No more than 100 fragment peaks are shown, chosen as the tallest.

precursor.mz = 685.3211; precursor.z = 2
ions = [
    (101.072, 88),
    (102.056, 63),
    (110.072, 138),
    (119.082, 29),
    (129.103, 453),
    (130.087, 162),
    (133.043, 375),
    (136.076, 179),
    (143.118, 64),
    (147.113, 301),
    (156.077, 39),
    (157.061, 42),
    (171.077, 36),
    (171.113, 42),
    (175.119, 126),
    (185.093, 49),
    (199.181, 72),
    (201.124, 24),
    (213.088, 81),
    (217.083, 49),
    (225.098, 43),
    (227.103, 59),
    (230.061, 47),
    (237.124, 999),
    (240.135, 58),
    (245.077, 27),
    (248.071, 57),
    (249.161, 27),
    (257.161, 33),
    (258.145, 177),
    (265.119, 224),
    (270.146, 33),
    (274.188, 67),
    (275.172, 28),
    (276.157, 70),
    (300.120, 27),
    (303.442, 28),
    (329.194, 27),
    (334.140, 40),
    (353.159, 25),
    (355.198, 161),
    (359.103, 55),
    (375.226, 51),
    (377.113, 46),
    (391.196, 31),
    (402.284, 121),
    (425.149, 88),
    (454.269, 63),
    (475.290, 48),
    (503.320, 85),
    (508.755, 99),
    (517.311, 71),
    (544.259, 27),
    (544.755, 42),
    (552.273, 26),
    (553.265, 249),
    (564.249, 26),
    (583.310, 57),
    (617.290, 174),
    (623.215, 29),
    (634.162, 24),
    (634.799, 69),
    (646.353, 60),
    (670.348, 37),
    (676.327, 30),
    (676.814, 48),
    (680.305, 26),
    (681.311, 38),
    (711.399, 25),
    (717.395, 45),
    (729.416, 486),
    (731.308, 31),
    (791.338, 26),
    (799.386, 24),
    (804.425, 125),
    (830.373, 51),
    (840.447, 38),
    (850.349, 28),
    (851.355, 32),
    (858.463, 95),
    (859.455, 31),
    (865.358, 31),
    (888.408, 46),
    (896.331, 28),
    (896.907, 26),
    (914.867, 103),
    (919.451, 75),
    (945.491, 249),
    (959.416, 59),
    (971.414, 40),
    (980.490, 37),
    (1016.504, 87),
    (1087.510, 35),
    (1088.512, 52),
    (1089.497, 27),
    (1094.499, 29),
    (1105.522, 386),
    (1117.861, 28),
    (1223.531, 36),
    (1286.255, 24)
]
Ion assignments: y1 147.11; y2 276.16; y3 375.23; y4 503.32; y6 729.42; y7 858.46; y8 945.49; y9 1105.52; y9^2 553.27; y10^2 634.80; b2 265.12; b3 425.15; b10 1223.53; y1-18 129.10; y1-17 130.09; y2-18 258.15; y6-18 711.40; y7-18 840.45; y9-18 1087.51; y9-18^2 544.26; y9-17^2 544.76; b5-18 623.22; a2 237.12; p-17^2 676.81; int. SE 217.08; int. EP 227.10; int. C(+57.02)S-18 230.06; int. C(+57.02)S 248.07; int. PEK 355.20; int. C(+57.02)SE-18 359.10; int. C(+57.02)SE 377.11; int. PEKV 454.27; int. PEKVE 583.31; immonium E 102.06; immonium C(cam) 133.04; immonium Y 136.08
Leading candidate: TYC(+57.02)SEPEKVEK [very strong, 99%]
Modified residues: carbamidomethylation on C3; Molecular formula: C58H92N14O22S; Theoretical neutral mass: 1368.6231 Da; Mass error: +3.3 ppm; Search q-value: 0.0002; Observed mass: 1368.628 Da; Residues the ladder does not order: P6-E7

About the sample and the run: The proteins underwent trypsin digestion. The mass spectrometer was Q Exactive HF-X.